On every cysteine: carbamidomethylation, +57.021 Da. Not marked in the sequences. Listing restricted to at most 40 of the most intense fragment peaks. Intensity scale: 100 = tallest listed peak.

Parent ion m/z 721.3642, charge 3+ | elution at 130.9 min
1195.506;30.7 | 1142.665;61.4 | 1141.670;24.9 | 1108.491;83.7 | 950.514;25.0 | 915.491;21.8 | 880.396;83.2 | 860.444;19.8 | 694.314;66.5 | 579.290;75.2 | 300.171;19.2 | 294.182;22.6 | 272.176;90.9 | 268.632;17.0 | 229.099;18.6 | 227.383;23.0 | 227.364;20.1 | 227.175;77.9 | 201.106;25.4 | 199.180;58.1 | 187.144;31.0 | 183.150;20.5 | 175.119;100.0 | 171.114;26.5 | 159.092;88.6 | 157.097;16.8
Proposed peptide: LLTPPVFAQSPMWDAFADR [90%]
Molecular formula: C101H148N24O27S; Error: +1.9 ppm; Explained intensity: 64%; Bond coverage: 7 of 18; Species: Paracoccus denitrificans; Order not shown by the fragments: T3-Q9, P11-M12, A15-D18
Identified fragments:
y1 175.119
imm(W) 159.092
y9 1108.491
y7 880.396
b2 227.175
y5 579.290
y6 694.314
a2 199.180
y10 1195.506
internal PM-CO 201.106
internal PPV 294.182
internal PM 229.099

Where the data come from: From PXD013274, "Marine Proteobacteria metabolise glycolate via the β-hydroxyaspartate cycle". Species sampled: Paracoccus denitrificans PD1222. Sample conditions: strain: PD1222; material: cells; time: mid-exponential phase; extract: SDS lysate, tryptic peptides (SP3). Proteins were digested with trypsin. Acquisition was done on Q Exactive.